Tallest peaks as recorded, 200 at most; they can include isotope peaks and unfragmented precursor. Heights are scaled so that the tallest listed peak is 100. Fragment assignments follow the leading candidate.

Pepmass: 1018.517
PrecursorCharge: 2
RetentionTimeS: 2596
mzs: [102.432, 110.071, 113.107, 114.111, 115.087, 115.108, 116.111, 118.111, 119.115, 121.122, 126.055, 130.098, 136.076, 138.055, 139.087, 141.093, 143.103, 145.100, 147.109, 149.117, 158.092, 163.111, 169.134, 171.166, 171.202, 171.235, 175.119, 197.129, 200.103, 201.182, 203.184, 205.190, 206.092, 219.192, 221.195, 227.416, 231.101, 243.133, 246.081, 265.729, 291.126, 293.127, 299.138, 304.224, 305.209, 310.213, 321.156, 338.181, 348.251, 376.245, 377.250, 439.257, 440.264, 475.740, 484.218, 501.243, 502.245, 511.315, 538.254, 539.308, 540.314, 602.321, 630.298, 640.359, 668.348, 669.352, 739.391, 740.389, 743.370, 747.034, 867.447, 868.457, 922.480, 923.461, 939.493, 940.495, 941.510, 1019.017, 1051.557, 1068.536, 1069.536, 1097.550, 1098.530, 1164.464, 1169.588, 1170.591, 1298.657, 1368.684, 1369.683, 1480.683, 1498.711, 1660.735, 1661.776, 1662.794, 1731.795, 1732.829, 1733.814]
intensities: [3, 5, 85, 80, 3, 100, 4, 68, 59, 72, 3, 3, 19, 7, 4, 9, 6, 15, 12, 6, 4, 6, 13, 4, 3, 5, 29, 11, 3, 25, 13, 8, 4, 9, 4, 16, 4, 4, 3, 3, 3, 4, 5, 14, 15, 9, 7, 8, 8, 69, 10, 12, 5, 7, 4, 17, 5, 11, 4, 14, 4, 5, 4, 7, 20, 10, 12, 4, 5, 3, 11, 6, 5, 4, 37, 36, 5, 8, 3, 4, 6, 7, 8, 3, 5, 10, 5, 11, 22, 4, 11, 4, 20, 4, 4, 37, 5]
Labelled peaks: 175.119 [y1 +R], 338.181 [y2 +Y], 501.243 [y3 +Y], 630.298 [y4 +E], 743.370 [y5 +L], 939.493 [y7 +PV], 1068.536 [y8 +E], 1169.588 [y9 +T], 1368.684 [y11 +AQ], 376.245 [b1 +(itraq8)-A], 539.308 [b2 +Y], 668.348 [b3 +E], 739.391 [b4 +A], 867.447 [b5 +Q], 1097.550 [b7 +TE], 158.092 [y1-NH3], 321.156 [y2-NH3], 484.218 [y3-NH3], 922.480 [y7-NH3], 1480.683 [y12-NH3], 348.251 [a1], 511.315 [a2], 640.359 [a3], 169.134 [int. PV-CO], 197.129 [int. PV], 200.103 [int. AQ], 243.133 [int. LE], 310.213 [int. PVL], 439.257 [int. EPVL], 602.321 [int. PVLEY], 136.076 [immonium Y], 305.209 [whole tag], 113.107 [tag reporter], 114.111 [tag reporter], 115.108 [tag reporter], 116.111 [tag reporter], 118.111 [tag reporter], 119.115 [tag reporter], 121.122 [tag reporter], 377.250 [b1 M+1], 440.264 [int. EPVL M+1], 502.245 [y3 M+1], 540.314 [b2 M+1], 669.352 [b3 M+1], 740.389 [b4 M+1], 868.457 [b5 M+1], 940.495 [y7 M+1]
Best hit: (itraq8)-AYEAQTEPVLEYYR
Chance of being right: 99%
Mods: an iTRAQ 8-plex tag on the N-terminus | Elemental formula: C86[13C]7H138N21[15N]O29 | Theoretical neutral mass: 2035.0205 Da | Matched intensity: 71% | Cleavages seen: 12 of 13

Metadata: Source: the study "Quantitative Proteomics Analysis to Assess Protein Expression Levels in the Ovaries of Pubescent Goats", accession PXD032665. The biological source of the sample is Capra hircus. Conditions of this sample: strain: Anhui white goat; material: ovary; itraq mix: prepubertal and pubertal ovaries. Proteins were cut into peptides with trypsin. Instrument of acquisition: Q Exactive HF.